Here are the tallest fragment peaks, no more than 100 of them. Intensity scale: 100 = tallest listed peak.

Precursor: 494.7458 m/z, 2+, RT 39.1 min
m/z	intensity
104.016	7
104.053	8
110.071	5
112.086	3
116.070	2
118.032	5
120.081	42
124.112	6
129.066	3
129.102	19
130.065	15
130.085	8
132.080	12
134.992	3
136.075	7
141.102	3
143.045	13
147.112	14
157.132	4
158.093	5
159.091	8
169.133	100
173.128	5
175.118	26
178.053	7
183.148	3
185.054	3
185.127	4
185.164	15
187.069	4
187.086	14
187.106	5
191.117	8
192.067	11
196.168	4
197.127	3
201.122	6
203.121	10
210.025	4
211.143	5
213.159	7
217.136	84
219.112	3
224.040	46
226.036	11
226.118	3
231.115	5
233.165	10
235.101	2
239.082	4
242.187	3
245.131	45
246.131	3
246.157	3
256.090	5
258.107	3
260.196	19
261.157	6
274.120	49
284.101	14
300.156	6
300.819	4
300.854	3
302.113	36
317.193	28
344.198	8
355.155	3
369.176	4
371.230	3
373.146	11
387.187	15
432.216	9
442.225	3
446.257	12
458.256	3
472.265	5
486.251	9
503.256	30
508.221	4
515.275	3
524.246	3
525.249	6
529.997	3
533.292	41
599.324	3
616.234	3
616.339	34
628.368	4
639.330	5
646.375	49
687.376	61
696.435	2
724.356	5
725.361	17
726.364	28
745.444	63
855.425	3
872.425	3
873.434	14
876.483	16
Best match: DWALADAAR
Posterior probability: 0.99
PTMs: none
Precursor error: -0.4 ppm
Share of listed intensity explained: 25%
Neutral mass: 987.477 Da
Stretches of unproven order: D1-W2
Explained peaks: 687.376 y7, 274.120 a2, 302.113 b2, 616.339 y6, 503.256 y5, 317.193 y3, 175.118 y1, 284.101 b2-H2O, 373.146 b3, 432.216 y4, 159.091 imm W, 300.156 y6-NH3 2+, 158.093 y1-NH3, 258.107 internal-ADA, 112.086 imm R-NH3, 246.157 y2

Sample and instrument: The sample was digested using trypsin. Note that the instrument was Q Exactive HF.